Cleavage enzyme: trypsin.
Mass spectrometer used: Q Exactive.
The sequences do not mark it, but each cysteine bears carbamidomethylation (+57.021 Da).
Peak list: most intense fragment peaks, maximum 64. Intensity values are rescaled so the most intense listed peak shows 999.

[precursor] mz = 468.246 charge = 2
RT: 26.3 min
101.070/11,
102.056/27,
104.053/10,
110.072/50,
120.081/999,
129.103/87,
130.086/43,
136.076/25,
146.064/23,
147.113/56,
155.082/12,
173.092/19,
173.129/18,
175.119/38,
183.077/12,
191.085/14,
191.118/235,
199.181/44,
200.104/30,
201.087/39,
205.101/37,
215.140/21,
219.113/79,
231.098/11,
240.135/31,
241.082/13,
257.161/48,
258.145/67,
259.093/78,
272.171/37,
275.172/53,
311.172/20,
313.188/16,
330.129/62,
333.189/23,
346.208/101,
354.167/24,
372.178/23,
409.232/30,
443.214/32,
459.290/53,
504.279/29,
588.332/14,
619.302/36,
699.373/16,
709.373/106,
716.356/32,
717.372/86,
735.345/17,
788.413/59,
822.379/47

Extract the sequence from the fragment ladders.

The neutral mass is 934.477 Da for the 2+ precursor at m/z 468.246.

y series | from C-terminus | start H2O + H+ (19.018):
y1 147.113: +128.095 = K
y2 275.172: +128.059 = Q
y3 346.208: +71.036 = A
y4 459.290: +113.082 = L/I
y5 588.332: +129.042 = E
y6 717.372: +129.040 = E
y7 788.413: +71.041 = A
The gap from the last y ion to the whole peptide (MH+) is 147.07, which corresponds to F

The peptide FAEEIAQK is the match, with a theoretical mass of 934.476 Da. The steps do not tell L from I, so the letters chosen there are not shown by the ladders.

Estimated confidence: 0.99
Marked peaks: [(120.08, "Imm-F"), (191.12, "a2"), (346.21, "y3"), (129.10, "y1-H2O"), (717.37, "y6"), (219.11, "b2"), (259.09, "int(EE)"), (258.15, "y2-NH3"), (330.13, "int(AEE)"), (788.41, "y7"), (147.11, "y1"), (275.17, "y2"), (459.29, "y4"), (257.16, "y2-H2O"), (130.09, "y1-NH3"), (201.09, "int(AE)"), (443.21, "int(AEEI)"), (200.10, "int(AQ)"), (102.06, "Imm-E"), (354.17, "int(EEI-H2O)"), (372.18, "int(EEI)"), (173.09, "int(AE-CO)"), (699.37, "y6-H2O"), (313.19, "int(IAQ)"), (588.33, "y5"), (241.08, "int(EE-H2O)"), (183.08, "int(AE-H2O)"), (231.10, "int(EE-CO)"), (101.07, "Imm-Q")]